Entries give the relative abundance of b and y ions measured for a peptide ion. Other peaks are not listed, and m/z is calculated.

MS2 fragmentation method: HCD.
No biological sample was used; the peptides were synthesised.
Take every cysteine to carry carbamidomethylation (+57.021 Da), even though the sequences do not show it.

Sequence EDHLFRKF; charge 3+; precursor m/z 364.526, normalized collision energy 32
```text
166.086 = 53 = y1;
294.181 = 18 = y2;
299.179 = 12 = y4++;
355.721 = 18 = y5++;
382.136 = 7 = b3;
399.698 = 33 = b6++;
424.250 = 23 = y6++;
450.282 = 67 = y3;
463.746 = 43 = b7++;
481.764 = 8 = y7++;
597.351 = 100 = y4;
710.435 = 72 = y5;
798.389 = 5 = b6
```

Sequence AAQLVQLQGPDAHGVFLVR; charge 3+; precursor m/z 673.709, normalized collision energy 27
```text
143.081 = 18 = b2;
175.119 = 9 = y1;
271.140 = 86 = b3;
274.187 = 3 = y2;
384.224 = 51 = b4;
387.271 = 3 = y3;
414.248 = 4 = y7++;
449.767 = 9 = y8++;
483.293 = 27 = b5;
507.280 = 4 = y9++;
534.340 = 8 = y4;
555.806 = 17 = y10++;
584.317 = 79 = y11++;
611.351 = 8 = b6;
633.408 = 3 = y5;
648.346 = 30 = y12++;
690.430 = 19 = y6;
704.888 = 73 = y13++;
724.435 = 9 = b7;
768.918 = 72 = y14++;
818.452 = 100 = y15++;
827.489 = 13 = y7;
852.494 = 4 = b8;
874.994 = 51 = y16++;
898.526 = 9 = y8;
909.515 = 1 = b9;
939.023 = 6 = y17++;
1013.553 = 2 = y9;
1110.605 = 10 = y10;
1167.627 = 25 = y11;
1295.686 = 7 = y12;
1408.770 = 4 = y13
```

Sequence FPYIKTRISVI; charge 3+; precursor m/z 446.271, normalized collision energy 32
```text
132.102 = 100 = y1;
231.170 = 6 = y2;
245.128 = 31 = b2;
408.192 = 17 = b3;
408.769 = 9 = y7++;
431.286 = 2 = y4;
453.763 = 14 = b7++;
465.311 = 7 = y8++;
510.305 = 5 = b8++;
546.842 = 22 = y9++;
553.821 = 42 = b9++;
587.388 = 12 = y5;
595.369 = 53 = y10++;
603.356 = 9 = b10++;
649.371 = 1 = b5;
688.435 = 30 = y6;
816.530 = 54 = y7;
929.614 = 38 = y8;
1092.678 = 12 = y9;
1106.636 = 6 = b9
```

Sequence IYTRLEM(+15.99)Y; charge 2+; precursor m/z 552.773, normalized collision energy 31
```text
182.081 = 17 = y1;
277.155 = 20 = b2;
329.117 = 15 = y2;
534.303 = 9 = b4;
776.430 = 36 = b6;
828.392 = 100 = y6;
923.466 = 18 = b7;
991.455 = 86 = y7
```

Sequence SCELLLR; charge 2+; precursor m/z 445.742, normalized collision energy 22
```text
175.119 = 7 = y1;
248.070 = 44 = b2;
288.203 = 12 = y2;
377.113 = 15 = b3;
401.287 = 22 = y3;
402.226 = 24 = y6++;
490.197 = 7 = b4;
514.371 = 31 = y4;
603.281 = 4 = b5;
643.414 = 100 = y5;
716.365 = 1 = b6;
803.444 = 3 = y6
```

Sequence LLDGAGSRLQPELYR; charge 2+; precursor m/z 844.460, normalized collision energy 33
```text
175.119 = 20 = y1;
227.175 = 4 = b2;
338.182 = 3 = y2;
342.202 = 2 = b3;
451.266 = 13 = y3;
673.862 = 100 = y12++;
677.362 = 16 = y5;
731.376 = 5 = y13++;
770.416 = 4 = b8;
805.420 = 5 = y6;
883.500 = 2 = b9;
918.504 = 7 = y7;
1011.558 = 11 = b10;
1237.654 = 8 = b12;
1350.738 = 2 = b13;
1513.801 = 3 = b14
```